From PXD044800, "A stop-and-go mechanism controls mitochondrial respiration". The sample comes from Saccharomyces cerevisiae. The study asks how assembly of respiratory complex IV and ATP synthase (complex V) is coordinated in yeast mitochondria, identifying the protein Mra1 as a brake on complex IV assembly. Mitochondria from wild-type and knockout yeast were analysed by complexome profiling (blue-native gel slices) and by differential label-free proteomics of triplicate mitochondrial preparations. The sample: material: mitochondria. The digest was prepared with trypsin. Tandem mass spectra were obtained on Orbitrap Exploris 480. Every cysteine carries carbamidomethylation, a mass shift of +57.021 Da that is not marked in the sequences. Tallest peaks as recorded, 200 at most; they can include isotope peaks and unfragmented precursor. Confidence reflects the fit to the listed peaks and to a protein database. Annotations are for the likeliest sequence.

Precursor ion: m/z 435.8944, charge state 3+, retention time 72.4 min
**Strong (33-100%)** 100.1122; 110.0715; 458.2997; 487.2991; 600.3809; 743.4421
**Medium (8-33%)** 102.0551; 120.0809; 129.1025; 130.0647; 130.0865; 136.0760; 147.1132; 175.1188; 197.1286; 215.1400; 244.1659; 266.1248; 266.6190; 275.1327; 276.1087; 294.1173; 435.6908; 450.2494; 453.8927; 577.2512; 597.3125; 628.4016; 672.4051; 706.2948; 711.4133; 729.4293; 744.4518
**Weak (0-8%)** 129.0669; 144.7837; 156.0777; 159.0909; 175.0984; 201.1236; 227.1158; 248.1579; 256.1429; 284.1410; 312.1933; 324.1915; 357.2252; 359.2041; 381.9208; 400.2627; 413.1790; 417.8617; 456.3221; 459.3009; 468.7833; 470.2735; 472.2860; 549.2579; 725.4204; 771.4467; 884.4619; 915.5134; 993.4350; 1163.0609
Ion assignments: 147.1132 y1 +K, 244.1659 y2 +P, 400.2627 y3 +R, 487.2991 y4 +S, 600.3809 y5 +L, 729.4293 y6 +E, 915.5134 y7 +W, 294.1173 b2 +[+27.9949]-QH, 577.2512 b4 +PW, 706.2948 b5 +E, 129.1025 y1-18, 130.0865 y1-17, 470.2735 y4-17, 711.4133 y6-18, 276.1087 b2-18, 129.0669 a1, 266.1248 a2, 549.2579 a4, 357.2252 LSR internal, 413.1790 PWE internal, 102.0551 immonium E, 110.0715 immonium H, 159.0909 immonium W
Sequence: [+27.9949]-QHPWELSRPK
How sure: high, 85%
PTMs: formylation on the N-terminus
Monoisotopic mass: 1304.6626 Da
Matched intensity: 40%
Bonds covered: 8 of 9
Species: Saccharomyces cerevisiae
Stretches of unproven order: Q1-H2